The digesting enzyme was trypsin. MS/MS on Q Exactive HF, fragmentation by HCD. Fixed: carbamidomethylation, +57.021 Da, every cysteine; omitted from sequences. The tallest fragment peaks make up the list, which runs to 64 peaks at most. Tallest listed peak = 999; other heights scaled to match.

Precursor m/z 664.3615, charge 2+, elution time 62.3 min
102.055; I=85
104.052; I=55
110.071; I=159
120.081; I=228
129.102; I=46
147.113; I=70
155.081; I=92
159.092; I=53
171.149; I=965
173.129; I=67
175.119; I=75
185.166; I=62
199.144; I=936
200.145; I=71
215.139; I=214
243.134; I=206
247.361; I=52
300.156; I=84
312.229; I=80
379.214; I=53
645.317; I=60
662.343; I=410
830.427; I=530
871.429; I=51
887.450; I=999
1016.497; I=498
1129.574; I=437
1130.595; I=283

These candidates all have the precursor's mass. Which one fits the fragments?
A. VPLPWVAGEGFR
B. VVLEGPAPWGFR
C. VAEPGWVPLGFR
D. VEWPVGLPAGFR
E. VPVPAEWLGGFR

VVLEGPAPWGFR, candidate B.

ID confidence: 99%
Ions assigned: immonium E = 102.055, immonium F = 120.081, int GP = 155.081, immonium W = 159.092, a2 = 171.149, y1 = 175.119, b2 = 199.144, int LE-CO = 215.139, int LE = 243.134, int LEG = 300.156, b3 = 312.229, y3 = 379.214, y5-NH3 = 645.317, y5 = 662.343, y7 = 830.427, y8 = 887.450, y9 = 1016.497, y10 = 1129.574